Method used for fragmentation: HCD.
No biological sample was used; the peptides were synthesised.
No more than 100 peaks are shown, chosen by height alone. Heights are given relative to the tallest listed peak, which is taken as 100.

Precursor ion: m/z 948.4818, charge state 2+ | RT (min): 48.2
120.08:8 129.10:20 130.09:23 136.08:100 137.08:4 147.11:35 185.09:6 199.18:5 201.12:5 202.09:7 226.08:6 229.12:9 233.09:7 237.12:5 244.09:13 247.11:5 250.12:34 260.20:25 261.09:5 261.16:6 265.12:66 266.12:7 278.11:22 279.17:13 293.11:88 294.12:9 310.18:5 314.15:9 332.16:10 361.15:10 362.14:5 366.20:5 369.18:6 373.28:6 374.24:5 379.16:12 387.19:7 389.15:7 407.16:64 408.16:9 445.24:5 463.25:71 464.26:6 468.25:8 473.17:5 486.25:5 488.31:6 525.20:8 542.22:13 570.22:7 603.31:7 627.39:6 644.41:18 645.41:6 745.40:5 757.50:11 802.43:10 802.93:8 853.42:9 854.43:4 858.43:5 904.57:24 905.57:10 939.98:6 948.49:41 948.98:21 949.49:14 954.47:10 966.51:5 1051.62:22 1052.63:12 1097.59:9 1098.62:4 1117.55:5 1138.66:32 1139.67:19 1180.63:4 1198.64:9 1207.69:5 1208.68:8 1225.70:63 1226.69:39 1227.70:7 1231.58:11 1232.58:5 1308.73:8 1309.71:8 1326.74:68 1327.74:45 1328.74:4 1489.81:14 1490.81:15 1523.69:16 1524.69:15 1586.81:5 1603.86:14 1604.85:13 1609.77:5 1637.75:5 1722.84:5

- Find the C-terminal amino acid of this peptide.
  K = lysine.

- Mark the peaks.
  147.11 -> y(1) +K | 260.20 -> y(2) +I | 373.28 -> y(3) +I | 488.31 -> y(4) +D | 644.41 -> y(5) +R | 757.50 -> y(6) +I | 904.57 -> y(7) +F | 1051.62 -> y(8) +F | 1138.66 -> y(9) +S | 1225.70 -> y(10) +S | 1326.74 -> y(11) +T | 1489.81 -> y(12) +Y | 745.40 -> y(12)++ | 1603.86 -> y(13) +N | 802.43 -> y(13)++ | 293.11 -> b(2) +YE | 407.16 -> b(3) +N | 570.22 -> b(4) +Y | 1523.69 -> b(12) | 129.10 -> y(1)-H2O | 130.09 -> y(1)-NH3 | 627.39 -> y(5)-NH3 | 1207.69 -> y(10)-H2O | 1208.68 -> y(10)-NH3 | 1308.73 -> y(11)-H2O | 1309.71 -> y(11)-NH3 | 1586.81 -> y(13)-NH3 | 858.43 -> y(14)-NH3++ | 389.15 -> b(3)-H2O | 265.12 -> a(2) | 379.16 -> a(3) | 542.22 -> a(4) | 939.98 -> p-NH3++ | 201.12 -> int DI-CO | 226.08 -> int EN-H2O | 229.12 -> int DI | 244.09 -> int EN | 250.12 -> int NY-CO | 261.16 -> int FI | 278.11 -> int NY | 120.08 -> immonium F | 136.08 -> immonium Y | 137.08 -> immonium Y iso1 | 266.12 -> a(2) iso1 | 294.12 -> b(2) iso1 | 408.16 -> b(3) iso1 | 645.41 -> y(5) iso1 | 802.93 -> y(13)++ iso1 | 905.57 -> y(7) iso1 | 1052.63 -> y(8) iso1 | 1139.67 -> y(9) iso1 | 1226.69 -> y(10) iso1 | 1227.70 -> y(10) iso2 | 1327.74 -> y(11) iso1 | 1328.74 -> y(11) iso2 | 1490.81 -> y(12) iso1 | 1524.69 -> b(12) iso1 | 1604.85 -> y(13) iso1

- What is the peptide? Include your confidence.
  YENYTSSFFIRDIIK
Match confidence: almost certain, 99%

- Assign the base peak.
  That's immonium Y at m/z 136.08, in other words the immonium ion of tyrosine.

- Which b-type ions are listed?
  b2, b3, b4 and b12.

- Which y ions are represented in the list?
  y1, y2, y3, y4, y5, y6, y7, y8, y9, y10, y11, y12 and y13.

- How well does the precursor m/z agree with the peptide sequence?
  m/z (calc) = 948.4805; error = +1.3 ppm.